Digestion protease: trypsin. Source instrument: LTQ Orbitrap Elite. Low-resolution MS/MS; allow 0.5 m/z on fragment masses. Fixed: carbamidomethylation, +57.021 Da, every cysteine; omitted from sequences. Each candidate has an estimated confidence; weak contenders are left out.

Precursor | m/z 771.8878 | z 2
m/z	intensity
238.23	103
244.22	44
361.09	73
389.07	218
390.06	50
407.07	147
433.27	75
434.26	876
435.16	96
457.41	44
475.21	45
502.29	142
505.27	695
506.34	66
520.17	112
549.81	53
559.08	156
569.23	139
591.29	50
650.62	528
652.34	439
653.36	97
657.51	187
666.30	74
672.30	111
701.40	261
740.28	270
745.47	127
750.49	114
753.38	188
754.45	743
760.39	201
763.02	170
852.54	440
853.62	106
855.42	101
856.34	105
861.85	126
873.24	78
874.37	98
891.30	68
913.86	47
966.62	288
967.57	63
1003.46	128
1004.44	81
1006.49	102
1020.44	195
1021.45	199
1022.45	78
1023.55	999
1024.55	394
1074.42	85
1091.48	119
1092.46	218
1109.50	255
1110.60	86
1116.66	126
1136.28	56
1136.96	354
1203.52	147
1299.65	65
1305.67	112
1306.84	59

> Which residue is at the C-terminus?
Arginine [R].

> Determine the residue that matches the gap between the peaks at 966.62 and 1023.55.
The interval measures 56.93 and matches glycine (G), residue mass 57.02.

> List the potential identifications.
ENYLGNSLM(+15.99)APVGR(+6.02), firm

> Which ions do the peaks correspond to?
238.23 [y2] | 244.22 [b2] | 389.07 [b3-H2O] | 407.07 [b3] | 434.26 [y4] | 435.16 [y4 isotope] | 502.29 [b4-H2O] | 505.27 [y5] | 506.34 [y5 isotope] | 520.17 [b4] | 650.62 [y12++] | 652.34 [y6] | 653.36 [y6 isotope] | 760.39 [b7-H2O] | 763.02 [prec-H2O++] | 852.54 [y8] | 853.62 [y8 isotope] | 874.37 [b8-NH3] | 891.30 [b8] | 966.62 [y9] | 967.57 [y9 isotope] | 1006.49 [y10-NH3] | 1020.44 [b9-H2O] | 1021.45 [b9-NH3] | 1022.45 [b9-NH3 isotope] | 1023.55 [y10] | 1024.55 [y10 isotope] | 1091.48 [b10-H2O] | 1092.46 [b10-NH3] | 1109.50 [b10] | 1110.60 [b10 isotope] | 1299.65 [y12] | 1305.67 [b12] | 1306.84 [b12 isotope]

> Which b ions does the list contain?
b2, b3, b4, b8, b10 and b12.

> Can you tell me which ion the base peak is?
The ion observed at m/z 1023.55 is y10. It represents the last 10 residues (GNSLMAPVGR), charge 1+.